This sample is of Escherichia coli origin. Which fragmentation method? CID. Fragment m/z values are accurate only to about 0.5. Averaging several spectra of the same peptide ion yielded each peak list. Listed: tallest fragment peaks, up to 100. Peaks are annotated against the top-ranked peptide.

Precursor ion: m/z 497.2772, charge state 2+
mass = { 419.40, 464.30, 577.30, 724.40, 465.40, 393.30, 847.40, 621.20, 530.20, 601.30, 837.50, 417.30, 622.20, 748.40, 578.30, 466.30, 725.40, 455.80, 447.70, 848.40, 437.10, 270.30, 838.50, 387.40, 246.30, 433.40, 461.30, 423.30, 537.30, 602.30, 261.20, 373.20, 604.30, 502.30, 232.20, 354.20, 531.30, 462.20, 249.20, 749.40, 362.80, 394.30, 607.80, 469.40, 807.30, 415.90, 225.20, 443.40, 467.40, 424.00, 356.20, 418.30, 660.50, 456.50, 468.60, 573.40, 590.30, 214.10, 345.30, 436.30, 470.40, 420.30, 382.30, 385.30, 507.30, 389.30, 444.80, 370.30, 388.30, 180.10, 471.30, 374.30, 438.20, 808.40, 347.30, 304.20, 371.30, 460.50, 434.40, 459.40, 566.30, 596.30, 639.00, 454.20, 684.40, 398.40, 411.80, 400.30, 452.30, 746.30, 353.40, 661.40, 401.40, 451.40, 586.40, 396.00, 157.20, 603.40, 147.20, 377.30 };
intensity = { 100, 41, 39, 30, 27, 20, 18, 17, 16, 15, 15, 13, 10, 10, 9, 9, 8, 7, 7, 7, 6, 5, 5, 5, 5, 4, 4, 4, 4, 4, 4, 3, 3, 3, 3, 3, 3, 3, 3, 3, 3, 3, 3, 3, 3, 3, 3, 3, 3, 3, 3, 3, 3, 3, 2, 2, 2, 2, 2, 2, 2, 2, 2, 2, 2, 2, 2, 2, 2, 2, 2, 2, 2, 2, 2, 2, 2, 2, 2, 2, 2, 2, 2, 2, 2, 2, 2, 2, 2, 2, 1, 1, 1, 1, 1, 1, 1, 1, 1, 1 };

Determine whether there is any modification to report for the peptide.
Yes. Reportable: oxidation on M4 and oxidation on M7.

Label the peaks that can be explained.
246.30: y2 +VK, 393.30: y3 +M[Oxidation], 464.30: y4 +A, 577.30: y5 +I, 724.40: y6 +M[Oxidation], 837.50: y7 +L, 419.40: y7^2, 270.30: b3 +GVL, 417.30: b4 +M[Oxidation], 530.20: b5 +I, 601.30: b6 +A, 748.40: b7 +M[Oxidation], 847.40: b8 +V, 394.30: y3 13C, 418.30: b4 13C, 531.30: b5 13C, 578.30: y5 13C, 602.30: b6 13C, 725.40: y6 13C, 749.40: b7 13C, 838.50: y7 13C, 848.40: b8 13C

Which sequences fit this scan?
{"GVLM[Oxidation]IAM[Oxidation]VK": "99%"}

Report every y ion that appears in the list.
y2, y3, y4, y5, y6 and y7.